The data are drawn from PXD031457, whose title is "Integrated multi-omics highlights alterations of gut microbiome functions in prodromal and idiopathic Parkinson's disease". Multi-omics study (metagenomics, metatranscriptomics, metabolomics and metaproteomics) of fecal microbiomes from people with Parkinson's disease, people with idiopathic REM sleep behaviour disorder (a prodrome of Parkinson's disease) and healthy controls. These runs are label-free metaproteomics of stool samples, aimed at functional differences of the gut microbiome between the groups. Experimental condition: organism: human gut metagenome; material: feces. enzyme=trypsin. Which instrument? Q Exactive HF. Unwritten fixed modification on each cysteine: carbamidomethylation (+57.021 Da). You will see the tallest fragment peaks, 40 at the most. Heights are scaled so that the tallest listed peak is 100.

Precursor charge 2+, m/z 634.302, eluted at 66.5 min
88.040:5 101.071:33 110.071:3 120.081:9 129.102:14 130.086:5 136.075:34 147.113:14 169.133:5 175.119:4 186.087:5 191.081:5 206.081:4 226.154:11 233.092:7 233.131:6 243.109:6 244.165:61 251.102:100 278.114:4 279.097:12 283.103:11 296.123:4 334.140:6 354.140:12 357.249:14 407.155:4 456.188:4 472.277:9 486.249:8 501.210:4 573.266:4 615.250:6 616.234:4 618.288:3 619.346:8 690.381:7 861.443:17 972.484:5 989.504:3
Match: DYQGNAFDLPK
P(correct): 0.99
Could also be: none in contention
Modifications: none
Chemical formula: C57H82N14O19
Calculated monoisotopic mass: 1266.5881 Da
Bond coverage: 8 of 10
Neutral mass: 1266.589 Da
Stretches of unproven order: D1-Y2, G4-N5
Marked peaks:
88.040 5 a1
101.071 33 Imm-Q
110.071 3 ?
120.081 9 Imm-F
129.102 14 y1-H2O
130.086 5 y1-NH3
136.075 34 Imm-Y
147.113 14 y1
169.133 5 ?
175.119 4 ?
186.087 5 QG internal
191.081 5 ?
206.081 4 ?
226.154 11 y2-H2O
233.092 7 ?
233.131 6 ?
243.109 6 GNA internal
244.165 61 y2
251.102 100 a2
278.114 4 ?
279.097 12 b2
283.103 11 ?
296.123 4 ?
334.140 6 AFD internal
354.140 12 ?
357.249 14 y3
407.155 4 b3
456.188 4 ?
472.277 9 y4
486.249 8 y9-H2O²⁺
501.210 4 ?
573.266 4 ?
615.250 6 ?
616.234 4 ?
618.288 3 ?
619.346 8 y5
690.381 7 y6
861.443 17 y8
972.484 5 y9-NH3
989.504 3 y9